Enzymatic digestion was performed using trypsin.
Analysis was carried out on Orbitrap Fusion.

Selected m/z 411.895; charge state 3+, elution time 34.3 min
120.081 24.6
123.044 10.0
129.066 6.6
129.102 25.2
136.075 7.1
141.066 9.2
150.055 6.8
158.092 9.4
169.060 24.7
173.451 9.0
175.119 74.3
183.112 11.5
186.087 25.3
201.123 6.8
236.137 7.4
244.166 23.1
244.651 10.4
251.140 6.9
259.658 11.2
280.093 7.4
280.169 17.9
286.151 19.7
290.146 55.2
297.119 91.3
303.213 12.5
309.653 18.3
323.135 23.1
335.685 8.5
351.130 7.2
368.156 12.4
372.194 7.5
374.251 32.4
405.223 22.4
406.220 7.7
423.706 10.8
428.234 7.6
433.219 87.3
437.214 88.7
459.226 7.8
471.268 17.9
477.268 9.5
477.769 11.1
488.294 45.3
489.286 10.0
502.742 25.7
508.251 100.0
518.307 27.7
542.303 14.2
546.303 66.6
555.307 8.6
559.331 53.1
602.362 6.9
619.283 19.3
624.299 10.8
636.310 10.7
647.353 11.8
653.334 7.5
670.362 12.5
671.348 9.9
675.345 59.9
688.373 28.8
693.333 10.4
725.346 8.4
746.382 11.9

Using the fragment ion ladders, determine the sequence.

The precursor's neutral mass is 1232.663 Da, given m/z 411.895 and charge 3+.

Beginning at water plus a proton (19.018), read the y ions from the C-terminus:
y1 175.119: +156.101 = R
y2 303.213: +128.094 = K
y3 374.251: +71.038 = A
y4 488.294: +114.043 = N
y5 559.331: +71.037 = A
y6 688.373: +129.042 = E
The last y ion falls 545.30 short of MH+, which corresponds to residues left unassigned

Start at 1.007 (a proton) and follow the b series from the N-terminus:
b2 286.151: +285.144 = a gap (could be E + R, or V + W, in either order)
b3 433.219: +147.068 = F
b4 546.303: +113.084 = L/I
b5 675.345: +129.042 = E
b6 746.382: +71.037 = A

The steps fix <285.144>FLEANAKR, where a mass stands for residues that they leave open. Any L could be I.

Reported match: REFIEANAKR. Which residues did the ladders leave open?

285.144 Da is RE, whose residues add up to 285.144.
Whole peptide: calculated 1232.663 Da, measured 1232.663.

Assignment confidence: 99%
Fragment ions:
- y_1 +R, 175.119
- y_2 +K, 303.213
- y_3 +A, 374.251
- y_4 +N, 488.294
- y_4++, 244.651
- y_5 +A, 559.331
- y_5++, 280.169
- y_6 +E, 688.373
- b_2 +RE, 286.151
- b_3 +F, 433.219
- b_4 +I, 546.303
- b_5 +E, 675.345
- b_6 +A, 746.382
- y_1-NH3, 158.092
- y_4-NH3, 471.268
- y_4-NH3++, 236.137
- y_5-NH3, 542.303
- y_6-H2O, 670.362
- y_6-NH3, 671.348
- y_6-H2O++, 335.685
- a_3, 405.223
- a_4, 518.307
- a_5, 647.353
- p-NH3+++, 406.220
- internal-AN, 186.087
- immonium F, 120.081